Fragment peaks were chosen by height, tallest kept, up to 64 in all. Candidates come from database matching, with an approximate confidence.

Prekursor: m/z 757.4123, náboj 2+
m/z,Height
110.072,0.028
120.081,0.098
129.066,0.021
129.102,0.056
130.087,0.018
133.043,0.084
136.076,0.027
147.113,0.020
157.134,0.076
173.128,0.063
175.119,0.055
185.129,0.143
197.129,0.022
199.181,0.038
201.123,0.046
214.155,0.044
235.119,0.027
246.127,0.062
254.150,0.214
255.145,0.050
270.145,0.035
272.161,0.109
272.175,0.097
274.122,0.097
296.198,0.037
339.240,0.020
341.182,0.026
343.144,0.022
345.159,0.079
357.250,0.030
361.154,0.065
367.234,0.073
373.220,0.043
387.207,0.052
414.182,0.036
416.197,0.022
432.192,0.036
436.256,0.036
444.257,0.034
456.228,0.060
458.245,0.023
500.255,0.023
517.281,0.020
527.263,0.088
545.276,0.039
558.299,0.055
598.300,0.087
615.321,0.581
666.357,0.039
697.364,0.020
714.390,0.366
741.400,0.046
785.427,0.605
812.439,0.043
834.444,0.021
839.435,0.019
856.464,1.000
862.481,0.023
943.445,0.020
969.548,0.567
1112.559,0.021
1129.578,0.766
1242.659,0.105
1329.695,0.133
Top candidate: LASLC[+57.0215]LAAVGNATPR
Certainty: 99%
Alternatives: nothing close
Modifications: carbamidomethylation on C5
Theoretical neutral mass: 1512.8082 Da
Precursor error: +1.2 ppm
Cleavages seen: 13 of 14
Protein match: Anion exchange protein (G4VMR3)
Location: 481-495
Neutral mass: 1512.810 Da
Interpreted peaks:
856.464 → y9
1129.578 → y11
785.427 → y8
615.321 → y6
969.548 → y10
714.390 → y7
254.150 → b3-H2O
185.129 → b2
1329.695 → y13
272.161 → b3
1242.659 → b13
274.122 → int LC[+57.0215]
272.175 → y2
527.263 → b5-H2O
598.300 → y6-NH3
133.043 → imm. C(cam)
345.159 → int C[+57.0215]LA
157.134 → a2
367.234 → b4-H2O
361.154 → int SLC[+57.0215]
173.128 → int SL-CO
246.127 → int LC[+57.0215]-CO
558.299 → y5
175.119 → y1
387.207 → int LC[+57.0215]L
255.145 → y2-NH3
201.123 → int SL
373.220 → y3
545.276 → b5
432.192 → int ASLC[+57.0215]
270.145 → int ATP
444.257 → y4
458.245 → int LC[+57.0215]LA
416.197 → int C[+57.0215]LAA
343.144 → int SLC[+57.0215]-H2O
1112.559 → y11-NH3
697.364 → y7-NH3
517.281 → a5
839.435 → y9-NH3

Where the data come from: The sample derives from Schistosoma mansoni. Sample details: material: esophageal fragment; time: adult, 45 days after mouse infection. The protein sample was treated with trypsin for digestion.